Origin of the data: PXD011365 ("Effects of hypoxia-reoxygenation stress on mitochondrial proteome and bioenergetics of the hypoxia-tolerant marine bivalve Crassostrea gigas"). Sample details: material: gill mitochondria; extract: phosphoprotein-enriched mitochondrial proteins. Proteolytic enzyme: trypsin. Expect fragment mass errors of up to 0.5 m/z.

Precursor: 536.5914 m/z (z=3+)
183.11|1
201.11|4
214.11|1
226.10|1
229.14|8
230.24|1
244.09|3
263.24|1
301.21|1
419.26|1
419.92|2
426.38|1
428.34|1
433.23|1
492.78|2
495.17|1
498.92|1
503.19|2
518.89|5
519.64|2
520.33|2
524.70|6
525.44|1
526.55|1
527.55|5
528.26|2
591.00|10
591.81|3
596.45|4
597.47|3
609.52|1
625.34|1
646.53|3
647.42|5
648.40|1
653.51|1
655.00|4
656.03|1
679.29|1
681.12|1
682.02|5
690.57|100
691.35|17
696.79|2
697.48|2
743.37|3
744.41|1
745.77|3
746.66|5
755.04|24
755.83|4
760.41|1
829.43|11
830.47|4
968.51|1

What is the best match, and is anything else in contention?
VEAQNHWFTYNAK
Certainty: 99%

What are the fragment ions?
690.57 (y11^2+), 755.04 (y12^2+), 591.00 (y9^2+), 229.14 (b2), 596.45 (y5), 655.00 (y10^2+), 743.37 (y6), 744.41 (y6 13C)

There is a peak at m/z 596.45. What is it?
The ion at m/z 596.45 is y5, corresponding to the last 5 residues (TYNAK), charge 1+.

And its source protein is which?
Proteasome subunit alpha type (A0A8W8LRN8), residues 94 to 106 (not unique: other genes encoding it, 1).

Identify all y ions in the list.
y5, y6, y9, y10, y11 and y12.

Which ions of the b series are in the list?
b2.